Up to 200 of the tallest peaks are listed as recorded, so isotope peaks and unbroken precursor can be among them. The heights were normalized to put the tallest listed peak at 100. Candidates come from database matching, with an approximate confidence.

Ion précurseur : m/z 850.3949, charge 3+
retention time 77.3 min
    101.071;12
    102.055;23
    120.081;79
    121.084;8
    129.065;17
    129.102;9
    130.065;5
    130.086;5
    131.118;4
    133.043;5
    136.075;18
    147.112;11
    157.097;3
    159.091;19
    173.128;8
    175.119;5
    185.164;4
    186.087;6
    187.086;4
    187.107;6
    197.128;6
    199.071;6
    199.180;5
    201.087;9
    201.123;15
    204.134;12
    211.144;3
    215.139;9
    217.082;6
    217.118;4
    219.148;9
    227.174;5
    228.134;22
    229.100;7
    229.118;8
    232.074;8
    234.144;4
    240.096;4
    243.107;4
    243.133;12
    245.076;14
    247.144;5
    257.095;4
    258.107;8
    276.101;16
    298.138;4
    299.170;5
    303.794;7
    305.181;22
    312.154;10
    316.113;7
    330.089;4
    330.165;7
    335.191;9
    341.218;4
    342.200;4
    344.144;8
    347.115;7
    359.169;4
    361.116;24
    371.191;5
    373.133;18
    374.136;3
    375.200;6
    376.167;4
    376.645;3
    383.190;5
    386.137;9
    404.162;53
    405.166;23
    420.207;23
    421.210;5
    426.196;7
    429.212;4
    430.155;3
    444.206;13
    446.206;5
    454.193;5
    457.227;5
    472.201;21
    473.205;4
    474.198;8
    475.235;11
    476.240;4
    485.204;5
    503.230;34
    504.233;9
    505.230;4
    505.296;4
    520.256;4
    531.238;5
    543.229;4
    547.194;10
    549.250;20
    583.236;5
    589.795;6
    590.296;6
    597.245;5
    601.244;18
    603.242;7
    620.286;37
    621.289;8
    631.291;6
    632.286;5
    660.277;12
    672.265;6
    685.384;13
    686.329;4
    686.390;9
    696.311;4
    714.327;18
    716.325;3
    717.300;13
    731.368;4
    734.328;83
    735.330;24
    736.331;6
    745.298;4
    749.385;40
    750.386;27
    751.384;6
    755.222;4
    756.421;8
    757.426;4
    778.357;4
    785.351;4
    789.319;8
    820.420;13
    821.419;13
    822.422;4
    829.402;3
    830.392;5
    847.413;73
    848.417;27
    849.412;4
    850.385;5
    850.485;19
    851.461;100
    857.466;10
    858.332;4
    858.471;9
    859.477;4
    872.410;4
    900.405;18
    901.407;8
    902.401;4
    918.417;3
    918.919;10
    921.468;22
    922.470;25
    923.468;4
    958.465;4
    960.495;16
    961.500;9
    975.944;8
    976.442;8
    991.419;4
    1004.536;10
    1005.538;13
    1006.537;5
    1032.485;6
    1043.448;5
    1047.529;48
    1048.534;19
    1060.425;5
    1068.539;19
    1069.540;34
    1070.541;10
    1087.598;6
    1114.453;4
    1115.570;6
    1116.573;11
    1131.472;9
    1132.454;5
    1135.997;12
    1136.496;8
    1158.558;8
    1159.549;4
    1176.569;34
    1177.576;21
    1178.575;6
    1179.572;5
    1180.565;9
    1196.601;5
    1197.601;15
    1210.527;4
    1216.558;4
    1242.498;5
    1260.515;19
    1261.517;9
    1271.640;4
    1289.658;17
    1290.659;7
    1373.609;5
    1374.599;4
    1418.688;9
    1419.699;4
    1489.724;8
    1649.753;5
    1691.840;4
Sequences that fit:
1. GAEDVELWC(cam)AEIESLLNAEDTGK - 99%
Theoretical neutral mass: 2548.1639 Da
Precursor mass error: -0.4 ppm
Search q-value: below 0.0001
From protein: Spectrin alpha chain, non-erythrocytic 1-like (LOC116308157, A0A6P8J9G7)
Protein positions: 689-711
Observed mass: 2548.163 Da
Residues the ladder does not order: G1-A2
Fragment matches: 101.071 [a2]; 102.055 [imm(E)]; 129.065 [b2]; 129.102 [y1-H2O]; 130.086 [y1-NH3]; 133.043 [imm(C(cam))]; 147.112 [y1]; 159.091 [imm(W)]; 173.128 [internal SL-CO]; 186.087 [internal NA]; 187.107 [y2-NH3]; 199.071 [internal ES-H2O]; 199.180 [internal LL-CO]; 201.087 [internal AE]; 201.123 [internal SL]; 204.134 [y2]; 215.139 [internal EL-CO]; 217.082 [internal ES]; 227.174 [internal LL]; 228.134 [internal LN]; 229.118 [internal VE]; 232.074 [internal C(cam)A]; 240.096 [b3-H2O]; 243.133 [internal EL]; 245.076 [internal ED]; 258.107 [b3]; 299.170 [internal LNA]; 305.181 [y3]; 312.154 [internal IES-H2O]; 316.113 [internal AED]; 330.165 [internal IES]; 341.218 [internal LLN]; 342.200 [internal VEL]; 344.144 [internal EDV]; 347.115 [internal WC(cam)]; 361.116 [internal C(cam)AE]; 373.133 [b4]; 374.136 [b4+i]; 420.207 [y4]; 421.210 [y4+i]; 429.212 [internal ELW]; 430.155 [internal NAED]; 444.206 [a5]; 454.193 [b5-H2O]; 457.227 [internal DVEL]; 472.201 [b5]; 473.205 [b5+i]; 474.198 [internal C(cam)AEI]; 531.238 [y5-H2O]; 547.194 [internal WC(cam)AE]; 549.250 [y5]; 583.236 [b6-H2O]; 601.244 [b6]; 620.286 [y6]; 621.289 [y6+i]; 686.329 [a7]; 696.311 [b7-H2O]; 714.327 [b7]; 716.325 [y7-H2O]; 717.300 [y7-NH3]; 734.328 [y7]; 735.330 [y7+i]; 736.331 [y7+2i]; 829.402 [y8-H2O]; 830.392 [y8-NH3]; 847.413 [y8]; 848.417 [y8+i]; 872.410 [a8]; 900.405 [b8]; 901.407 [b8+i]; 918.417 [y16^2]; 960.495 [y9]; 961.500 [y9+i]; 1047.529 [y10]; 1048.534 [y10+i]; 1131.472 [b10]; 1158.558 [y11-H2O]; 1176.569 [y11]; 1177.576 [y11+i]; 1178.575 [y11+2i]; 1179.572 [y11+3i]; 1242.498 [b11-H2O]; 1260.515 [b11]; 1261.517 [b11+i]; 1271.640 [y12-H2O]; 1289.658 [y12]; 1290.659 [y12+i]; 1373.609 [b12]; 1418.688 [y13]; 1419.699 [y13+i]; 1489.724 [y14]; 1649.753 [y15]

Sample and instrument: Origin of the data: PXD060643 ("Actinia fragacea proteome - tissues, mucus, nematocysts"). Origin (species): Actinia fragacea. The sample: material: nematocysts; extract: SDT buffer protein extract, trypsin digest. Protease for the digest: trypsin. These spectra were measured on Q Exactive HF.